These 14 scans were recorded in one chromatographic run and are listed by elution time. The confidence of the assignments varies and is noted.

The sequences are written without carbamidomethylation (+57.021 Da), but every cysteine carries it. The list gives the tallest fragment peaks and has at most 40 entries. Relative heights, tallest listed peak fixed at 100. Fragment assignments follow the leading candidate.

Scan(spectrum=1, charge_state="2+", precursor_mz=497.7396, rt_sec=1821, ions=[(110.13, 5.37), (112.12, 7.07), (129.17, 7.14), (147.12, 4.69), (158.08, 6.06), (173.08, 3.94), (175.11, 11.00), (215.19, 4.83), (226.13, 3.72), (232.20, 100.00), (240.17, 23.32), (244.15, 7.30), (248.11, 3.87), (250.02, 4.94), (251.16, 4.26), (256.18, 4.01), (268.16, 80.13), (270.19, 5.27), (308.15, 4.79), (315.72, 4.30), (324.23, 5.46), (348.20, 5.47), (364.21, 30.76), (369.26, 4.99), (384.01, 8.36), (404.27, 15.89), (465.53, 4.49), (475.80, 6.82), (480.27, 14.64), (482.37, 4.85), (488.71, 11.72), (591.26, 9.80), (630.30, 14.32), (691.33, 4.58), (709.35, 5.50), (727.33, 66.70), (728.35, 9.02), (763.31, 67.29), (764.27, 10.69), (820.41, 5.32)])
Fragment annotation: none
Sequence: no peptide assigned

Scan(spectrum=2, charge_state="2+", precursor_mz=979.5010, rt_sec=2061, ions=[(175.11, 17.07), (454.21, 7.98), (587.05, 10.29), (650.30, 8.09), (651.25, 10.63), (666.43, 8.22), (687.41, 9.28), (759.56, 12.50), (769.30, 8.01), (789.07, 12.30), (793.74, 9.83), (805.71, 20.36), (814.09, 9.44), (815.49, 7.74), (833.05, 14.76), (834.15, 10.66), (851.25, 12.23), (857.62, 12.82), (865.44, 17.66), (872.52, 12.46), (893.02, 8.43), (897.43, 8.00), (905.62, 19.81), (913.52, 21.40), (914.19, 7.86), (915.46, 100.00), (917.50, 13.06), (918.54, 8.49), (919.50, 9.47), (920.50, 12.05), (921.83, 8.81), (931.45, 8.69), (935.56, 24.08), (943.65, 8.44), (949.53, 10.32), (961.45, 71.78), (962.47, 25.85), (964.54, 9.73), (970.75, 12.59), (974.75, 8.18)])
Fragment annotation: none
Sequence: no reliable match

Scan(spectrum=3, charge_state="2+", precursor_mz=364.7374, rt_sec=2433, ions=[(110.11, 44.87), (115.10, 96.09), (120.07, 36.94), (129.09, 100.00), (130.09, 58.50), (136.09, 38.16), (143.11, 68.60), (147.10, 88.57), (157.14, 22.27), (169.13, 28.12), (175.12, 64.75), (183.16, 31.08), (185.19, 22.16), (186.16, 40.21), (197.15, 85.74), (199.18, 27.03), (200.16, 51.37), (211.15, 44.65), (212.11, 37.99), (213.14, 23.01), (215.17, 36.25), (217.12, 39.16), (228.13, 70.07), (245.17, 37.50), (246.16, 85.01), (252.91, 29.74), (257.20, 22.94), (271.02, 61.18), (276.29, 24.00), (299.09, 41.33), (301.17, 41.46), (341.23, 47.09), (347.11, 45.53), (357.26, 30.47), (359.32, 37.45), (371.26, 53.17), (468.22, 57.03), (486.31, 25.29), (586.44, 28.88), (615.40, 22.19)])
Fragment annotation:
m/z 147.10: y1 +K
m/z 246.16: y2 +V
m/z 359.32: y3 +I
m/z 586.44: y5 +NI
m/z 143.11: b2 +AA
m/z 257.20: b3 +N
m/z 129.09: y1-18
m/z 228.13: y2-18
m/z 341.23: y3-18
m/z 115.10: a2
Sequence: AANIIVK
Certainty: 0.40
Lower-ranked matches: NAALVIK - 0.30; something unlisted - 0.30
More than one sequence is compatible with the scan.

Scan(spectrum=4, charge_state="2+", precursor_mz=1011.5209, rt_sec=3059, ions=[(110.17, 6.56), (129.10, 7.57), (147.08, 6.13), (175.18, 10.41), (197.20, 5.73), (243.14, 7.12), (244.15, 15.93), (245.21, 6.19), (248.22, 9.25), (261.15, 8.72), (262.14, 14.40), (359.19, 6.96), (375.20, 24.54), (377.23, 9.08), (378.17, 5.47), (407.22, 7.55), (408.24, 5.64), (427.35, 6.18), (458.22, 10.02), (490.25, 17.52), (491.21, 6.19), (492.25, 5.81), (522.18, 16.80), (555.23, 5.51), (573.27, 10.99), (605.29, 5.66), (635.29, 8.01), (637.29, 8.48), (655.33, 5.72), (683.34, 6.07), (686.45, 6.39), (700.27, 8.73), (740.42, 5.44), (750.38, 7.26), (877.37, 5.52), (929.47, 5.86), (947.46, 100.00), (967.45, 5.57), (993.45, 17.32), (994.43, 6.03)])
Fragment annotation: none
Sequence: unassigned

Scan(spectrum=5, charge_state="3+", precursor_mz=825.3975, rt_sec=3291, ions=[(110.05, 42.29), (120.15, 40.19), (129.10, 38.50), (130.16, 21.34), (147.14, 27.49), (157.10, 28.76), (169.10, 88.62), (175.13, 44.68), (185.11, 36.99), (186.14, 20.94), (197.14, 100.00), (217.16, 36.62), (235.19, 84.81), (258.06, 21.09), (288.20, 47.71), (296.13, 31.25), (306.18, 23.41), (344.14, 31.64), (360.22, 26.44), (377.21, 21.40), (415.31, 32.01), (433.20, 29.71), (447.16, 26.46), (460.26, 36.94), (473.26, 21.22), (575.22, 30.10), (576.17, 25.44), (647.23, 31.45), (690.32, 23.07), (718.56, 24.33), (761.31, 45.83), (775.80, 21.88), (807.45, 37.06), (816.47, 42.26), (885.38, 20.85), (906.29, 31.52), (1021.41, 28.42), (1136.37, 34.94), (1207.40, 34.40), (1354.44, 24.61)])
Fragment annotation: none
Sequence: unidentified

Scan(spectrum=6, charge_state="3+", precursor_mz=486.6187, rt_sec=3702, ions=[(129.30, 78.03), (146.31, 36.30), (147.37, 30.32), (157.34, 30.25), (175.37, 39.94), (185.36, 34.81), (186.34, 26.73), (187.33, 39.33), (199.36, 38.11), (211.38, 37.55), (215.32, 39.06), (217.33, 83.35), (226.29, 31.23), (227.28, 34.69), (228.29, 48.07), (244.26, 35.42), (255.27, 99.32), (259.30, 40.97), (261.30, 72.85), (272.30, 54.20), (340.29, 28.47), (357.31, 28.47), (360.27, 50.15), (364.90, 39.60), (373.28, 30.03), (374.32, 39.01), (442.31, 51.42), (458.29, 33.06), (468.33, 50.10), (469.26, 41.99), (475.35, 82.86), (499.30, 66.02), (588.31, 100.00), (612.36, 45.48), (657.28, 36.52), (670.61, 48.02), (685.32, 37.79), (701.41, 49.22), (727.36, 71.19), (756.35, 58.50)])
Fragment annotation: none
Sequence: none found

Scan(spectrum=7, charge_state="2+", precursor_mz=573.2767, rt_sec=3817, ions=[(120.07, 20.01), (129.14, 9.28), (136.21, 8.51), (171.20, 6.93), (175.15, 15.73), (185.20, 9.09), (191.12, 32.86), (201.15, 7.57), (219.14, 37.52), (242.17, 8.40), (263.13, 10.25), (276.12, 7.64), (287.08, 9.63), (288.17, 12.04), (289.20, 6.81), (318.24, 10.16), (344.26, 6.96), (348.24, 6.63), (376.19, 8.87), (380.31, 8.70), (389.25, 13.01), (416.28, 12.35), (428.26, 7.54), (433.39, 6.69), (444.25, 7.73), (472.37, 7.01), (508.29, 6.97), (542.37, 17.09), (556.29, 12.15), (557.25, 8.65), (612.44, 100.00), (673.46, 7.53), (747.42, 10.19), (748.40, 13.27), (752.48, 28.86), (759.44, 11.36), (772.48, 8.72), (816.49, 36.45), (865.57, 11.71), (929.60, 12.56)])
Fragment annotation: none
Sequence: no reliable match

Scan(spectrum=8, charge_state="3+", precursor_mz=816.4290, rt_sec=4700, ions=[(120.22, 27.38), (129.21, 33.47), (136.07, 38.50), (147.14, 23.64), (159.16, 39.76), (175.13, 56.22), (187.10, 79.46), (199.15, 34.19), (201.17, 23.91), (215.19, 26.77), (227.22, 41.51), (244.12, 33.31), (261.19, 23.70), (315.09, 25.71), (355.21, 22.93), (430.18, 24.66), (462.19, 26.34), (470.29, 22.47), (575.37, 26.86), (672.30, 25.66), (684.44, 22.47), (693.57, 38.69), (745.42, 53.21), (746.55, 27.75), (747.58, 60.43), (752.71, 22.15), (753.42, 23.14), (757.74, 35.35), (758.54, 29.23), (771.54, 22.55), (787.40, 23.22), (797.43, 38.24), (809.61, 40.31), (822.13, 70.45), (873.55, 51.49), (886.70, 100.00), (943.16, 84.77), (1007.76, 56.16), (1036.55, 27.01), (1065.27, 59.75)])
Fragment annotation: none
Sequence: unassigned

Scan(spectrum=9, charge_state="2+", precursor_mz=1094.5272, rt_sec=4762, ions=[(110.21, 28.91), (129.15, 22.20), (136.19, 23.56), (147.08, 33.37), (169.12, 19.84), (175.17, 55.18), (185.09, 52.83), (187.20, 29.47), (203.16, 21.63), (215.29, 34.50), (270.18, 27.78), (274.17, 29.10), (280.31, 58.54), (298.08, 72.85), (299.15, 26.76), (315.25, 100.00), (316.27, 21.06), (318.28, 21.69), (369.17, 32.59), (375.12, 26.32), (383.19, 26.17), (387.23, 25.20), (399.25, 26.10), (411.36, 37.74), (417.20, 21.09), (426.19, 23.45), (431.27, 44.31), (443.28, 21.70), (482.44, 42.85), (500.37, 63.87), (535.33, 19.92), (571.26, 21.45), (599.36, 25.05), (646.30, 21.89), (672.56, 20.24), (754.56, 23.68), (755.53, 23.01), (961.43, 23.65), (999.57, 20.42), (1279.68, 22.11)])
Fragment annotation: none
Sequence: unassigned

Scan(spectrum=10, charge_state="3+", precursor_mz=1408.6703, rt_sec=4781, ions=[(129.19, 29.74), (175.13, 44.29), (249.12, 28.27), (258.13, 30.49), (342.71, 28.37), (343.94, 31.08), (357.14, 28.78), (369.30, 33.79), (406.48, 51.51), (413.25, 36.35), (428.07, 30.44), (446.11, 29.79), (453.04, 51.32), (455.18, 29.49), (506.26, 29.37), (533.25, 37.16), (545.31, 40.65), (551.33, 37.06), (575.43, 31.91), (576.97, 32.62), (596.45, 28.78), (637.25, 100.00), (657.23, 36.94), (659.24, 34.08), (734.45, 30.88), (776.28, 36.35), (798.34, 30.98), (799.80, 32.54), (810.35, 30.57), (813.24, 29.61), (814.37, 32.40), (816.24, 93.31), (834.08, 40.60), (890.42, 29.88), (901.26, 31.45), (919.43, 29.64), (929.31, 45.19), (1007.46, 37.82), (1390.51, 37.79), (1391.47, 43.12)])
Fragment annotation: none
Sequence: unidentified

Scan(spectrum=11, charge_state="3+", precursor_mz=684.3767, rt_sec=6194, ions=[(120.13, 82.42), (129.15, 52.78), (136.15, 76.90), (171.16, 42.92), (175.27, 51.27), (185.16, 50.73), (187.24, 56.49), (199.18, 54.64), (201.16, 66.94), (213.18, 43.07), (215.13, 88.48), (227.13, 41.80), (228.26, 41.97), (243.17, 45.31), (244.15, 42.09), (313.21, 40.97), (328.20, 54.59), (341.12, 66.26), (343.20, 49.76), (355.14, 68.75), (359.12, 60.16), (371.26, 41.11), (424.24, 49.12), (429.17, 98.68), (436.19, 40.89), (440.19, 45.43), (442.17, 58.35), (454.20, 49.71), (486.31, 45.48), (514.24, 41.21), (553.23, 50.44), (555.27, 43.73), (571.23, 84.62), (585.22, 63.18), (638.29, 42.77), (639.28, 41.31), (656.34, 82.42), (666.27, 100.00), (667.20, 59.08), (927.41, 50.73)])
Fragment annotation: none
Sequence: no reliable match

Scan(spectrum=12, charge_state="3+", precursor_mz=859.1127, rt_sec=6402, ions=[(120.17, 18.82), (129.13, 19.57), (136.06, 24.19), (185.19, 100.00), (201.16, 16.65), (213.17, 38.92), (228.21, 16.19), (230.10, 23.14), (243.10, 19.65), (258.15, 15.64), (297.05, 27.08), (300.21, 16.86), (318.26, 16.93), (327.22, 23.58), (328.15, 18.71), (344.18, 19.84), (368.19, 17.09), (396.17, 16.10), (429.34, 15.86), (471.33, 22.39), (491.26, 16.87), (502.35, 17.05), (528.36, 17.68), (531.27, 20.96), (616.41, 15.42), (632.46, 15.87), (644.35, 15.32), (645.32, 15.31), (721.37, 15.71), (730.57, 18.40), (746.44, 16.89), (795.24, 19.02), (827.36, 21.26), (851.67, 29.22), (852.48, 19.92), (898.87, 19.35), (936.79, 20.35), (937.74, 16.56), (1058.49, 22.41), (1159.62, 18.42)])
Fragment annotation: none
Sequence: not identified

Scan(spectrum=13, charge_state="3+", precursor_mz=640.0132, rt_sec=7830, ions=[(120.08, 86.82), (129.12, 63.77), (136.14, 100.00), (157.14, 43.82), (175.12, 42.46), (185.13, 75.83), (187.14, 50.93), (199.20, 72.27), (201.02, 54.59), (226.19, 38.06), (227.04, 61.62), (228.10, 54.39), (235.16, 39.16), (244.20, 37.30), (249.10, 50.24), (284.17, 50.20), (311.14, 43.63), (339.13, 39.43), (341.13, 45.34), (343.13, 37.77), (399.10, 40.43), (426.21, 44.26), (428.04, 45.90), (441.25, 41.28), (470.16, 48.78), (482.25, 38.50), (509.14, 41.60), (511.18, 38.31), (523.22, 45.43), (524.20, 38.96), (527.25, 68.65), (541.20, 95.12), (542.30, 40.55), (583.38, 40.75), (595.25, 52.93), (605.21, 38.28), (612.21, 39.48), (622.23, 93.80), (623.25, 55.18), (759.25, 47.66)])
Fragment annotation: none
Sequence: not identified

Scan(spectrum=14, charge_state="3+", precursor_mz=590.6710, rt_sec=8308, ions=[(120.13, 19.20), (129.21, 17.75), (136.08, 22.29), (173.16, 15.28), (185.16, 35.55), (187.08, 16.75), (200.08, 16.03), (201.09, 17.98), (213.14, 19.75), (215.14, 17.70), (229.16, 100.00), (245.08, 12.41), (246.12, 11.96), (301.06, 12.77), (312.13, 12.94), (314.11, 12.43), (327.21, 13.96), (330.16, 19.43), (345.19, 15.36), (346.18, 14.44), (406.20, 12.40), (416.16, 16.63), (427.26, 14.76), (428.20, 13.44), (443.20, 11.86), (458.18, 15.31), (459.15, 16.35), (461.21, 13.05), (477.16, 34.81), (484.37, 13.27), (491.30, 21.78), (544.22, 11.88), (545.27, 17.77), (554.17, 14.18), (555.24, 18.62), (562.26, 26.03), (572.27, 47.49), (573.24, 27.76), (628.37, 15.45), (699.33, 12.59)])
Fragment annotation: none
Sequence: unidentified

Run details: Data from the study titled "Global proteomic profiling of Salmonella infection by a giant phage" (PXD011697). The sample originates from Salmonella phage SPN3US. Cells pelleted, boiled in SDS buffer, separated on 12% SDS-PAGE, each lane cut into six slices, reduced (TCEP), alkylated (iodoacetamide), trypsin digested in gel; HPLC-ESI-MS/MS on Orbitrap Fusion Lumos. Digestion of the proteins employed trypsin. Instrument: Orbitrap Fusion Lumos. MS2 resolution: low (0.5 m/z tolerance).